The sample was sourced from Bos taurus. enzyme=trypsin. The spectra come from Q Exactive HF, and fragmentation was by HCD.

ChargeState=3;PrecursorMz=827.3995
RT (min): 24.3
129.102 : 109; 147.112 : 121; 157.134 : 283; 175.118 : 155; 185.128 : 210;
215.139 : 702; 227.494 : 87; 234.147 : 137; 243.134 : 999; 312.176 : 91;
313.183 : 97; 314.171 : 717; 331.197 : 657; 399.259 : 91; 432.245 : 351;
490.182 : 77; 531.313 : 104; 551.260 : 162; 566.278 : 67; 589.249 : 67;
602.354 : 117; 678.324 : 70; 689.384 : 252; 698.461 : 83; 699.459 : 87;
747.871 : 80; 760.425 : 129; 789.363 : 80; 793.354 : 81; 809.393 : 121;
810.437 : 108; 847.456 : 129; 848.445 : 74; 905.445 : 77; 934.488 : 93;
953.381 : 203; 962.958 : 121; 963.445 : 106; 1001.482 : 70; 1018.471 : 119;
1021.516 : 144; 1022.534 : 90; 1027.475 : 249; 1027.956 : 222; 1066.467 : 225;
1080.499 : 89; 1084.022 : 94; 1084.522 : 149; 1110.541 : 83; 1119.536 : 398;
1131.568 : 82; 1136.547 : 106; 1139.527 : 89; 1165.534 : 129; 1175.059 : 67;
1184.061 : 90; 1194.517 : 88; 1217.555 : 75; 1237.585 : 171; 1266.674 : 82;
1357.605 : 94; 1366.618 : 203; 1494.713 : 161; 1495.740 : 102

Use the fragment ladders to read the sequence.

A neutral mass of 2479.177 Da follows from the precursor at m/z 827.3995 with charge 3+.

y-ion ladder, read starting at the C-terminus, from H2O plus a proton (19.018):
y1 147.112: +128.094 = K
y2 234.147: +87.035 = S
y3 331.197: +97.050 = P
y4 432.245: +101.048 = T
y5 531.313: +99.068 = V
y6 602.354: +71.041 = A
y7 689.384: +87.030 = S
y8 760.425: +71.041 = A
y9 847.456: +87.031 = S
y10 934.488: +87.032 = S
y11 1021.516: +87.028 = S
y12 1136.547: +115.031 = D
y13 1237.585: +101.038 = T
y14 1366.618: +129.033 = E
y15 1494.713: +128.095 = K
The whole peptide (MH+) lies 985.47 above the last y ion, matching a gap of unknown composition

The b series is read from the N-terminus and starts from a proton (1.007):
b2 243.134: +242.127 = a gap, perhaps E + L/I, or K + N
b3 314.171: +71.037 = A

Between the cleavages of b 314.171 and y 1494.713, by the precursor mass: 672.31 = a gap of unknown composition

Result: (242.127 Da)A(672.31 Da)KETDSSSASAVTPSK, incomplete where a mass is shown.

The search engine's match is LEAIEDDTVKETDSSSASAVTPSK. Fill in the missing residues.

LE accounts for the 242.127 gap (calc. 242.127).
IEDDTV accounts for the 672.31 gap (calc. 672.297).
Total: 2479.181 Da calculated, 2479.177 Da from the precursor.

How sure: 99%
Matched peaks:
243.134 → b2
314.171 → b3
215.139 → a2
331.197 → y3
1119.536 → y22++
432.245 → y4
157.134 → int(AI-CO)
689.384 → y7
1027.475 → y20++
185.128 → int(AI)
1366.618 → y14
1237.585 → y13
1494.713 → y15
1084.522 → y21++ 13C
1021.516 → y11
234.147 → y2
847.456 → y9
760.425 → y8
962.958 → y19++
147.112 → y1
1018.471 → y20-H2O++
602.354 → y6
129.102 → y1-H2O
1136.547 → y12
531.313 → y5
313.183 → y3-H2O
1084.022 → y21++
934.488 → y10
1184.061 → y23++
1110.541 → y22-H2O++
747.871 → y15++
905.445 → y18++
1175.059 → y23-H2O++
Another precursor seems to contribute: SGSEEVLC[Carbamidomethyl]DSC[Carbamidomethyl]IGNK (2+, m/z 827.85): b5 490.182, b6 589.249, y6 678.324, y7 793.354, y8 953.381, y9 1066.467, y10 1165.534